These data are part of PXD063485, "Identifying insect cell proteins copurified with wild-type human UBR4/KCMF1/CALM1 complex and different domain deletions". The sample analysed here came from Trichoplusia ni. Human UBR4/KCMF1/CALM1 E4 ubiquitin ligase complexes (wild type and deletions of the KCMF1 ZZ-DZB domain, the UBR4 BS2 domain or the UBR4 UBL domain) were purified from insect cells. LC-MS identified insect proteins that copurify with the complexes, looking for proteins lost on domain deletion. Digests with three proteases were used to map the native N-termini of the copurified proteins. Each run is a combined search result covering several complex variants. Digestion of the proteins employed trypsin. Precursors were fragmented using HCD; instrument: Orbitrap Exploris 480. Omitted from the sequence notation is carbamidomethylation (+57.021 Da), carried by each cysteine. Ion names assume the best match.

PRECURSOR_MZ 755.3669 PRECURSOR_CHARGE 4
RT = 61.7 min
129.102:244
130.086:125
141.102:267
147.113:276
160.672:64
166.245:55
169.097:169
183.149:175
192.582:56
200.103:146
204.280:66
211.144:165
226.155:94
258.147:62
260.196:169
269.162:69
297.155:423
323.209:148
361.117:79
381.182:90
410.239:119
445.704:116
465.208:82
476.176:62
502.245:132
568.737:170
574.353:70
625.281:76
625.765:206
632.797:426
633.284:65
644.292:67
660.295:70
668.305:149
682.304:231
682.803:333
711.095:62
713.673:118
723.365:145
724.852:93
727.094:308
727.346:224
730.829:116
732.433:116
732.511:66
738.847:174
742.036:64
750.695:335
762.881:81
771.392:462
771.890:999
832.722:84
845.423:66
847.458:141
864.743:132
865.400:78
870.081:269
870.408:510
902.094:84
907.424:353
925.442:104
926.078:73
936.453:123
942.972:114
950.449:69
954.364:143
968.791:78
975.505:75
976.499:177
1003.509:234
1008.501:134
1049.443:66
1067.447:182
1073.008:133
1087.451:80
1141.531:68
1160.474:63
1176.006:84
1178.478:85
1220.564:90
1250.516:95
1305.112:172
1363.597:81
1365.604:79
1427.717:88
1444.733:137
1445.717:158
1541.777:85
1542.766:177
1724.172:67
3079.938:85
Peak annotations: 771.89: y14++ | 870.41: y23+++ | 297.16: PAQ internal | 682.80: b12++ isotope | 727.09: y26++++ | 147.11: y1 | 129.10: y1-H2O | 682.30: b12++ | 727.35: y26++++ isotope | 1542.77: y14 | 976.50: y9 | 183.15: a2 | 738.85: b13++ | 1305.11: y23++ | 260.20: y2 | 211.14: b2 | 1445.72: y13 | 323.21: PPK internal | 723.37: y13++ | 847.46: y8 | 1008.50: y18++ | 1073.01: y19++ | 502.25: b9++ | 130.09: y1-NH3 | 410.24: b4 | 732.43: y7 | 942.97: y17++ | 1220.56: y11 | 1427.72: y13-H2O | 465.21: PTEH internal | 1363.60: b12 | 762.88: y14-H2O++ | 361.12: MDN internal | 625.28: b11++ | 574.35: y5 | 1141.53: y20++
Likeliest peptide: IPAQPTEHEMDNLPPKEDEN(deam)GTTNVLK 0.98
Mods: deamidation on N20
Calculated mass: 3017.4288 Da
Share of listed intensity explained: 50%
Cleavages seen: 18 of 26
Protein: Chromodomain-helicase-DNA-binding protein 7 (LOC113501251, A0A7E5WBN9)
Residues: 593-619
Species: Trichoplusia ni
Measured neutral mass: 3017.438 Da
Stretches of unproven order: A3-Q4, P5-E7, P15-K16, E17-D18, G21-T22, T23-V25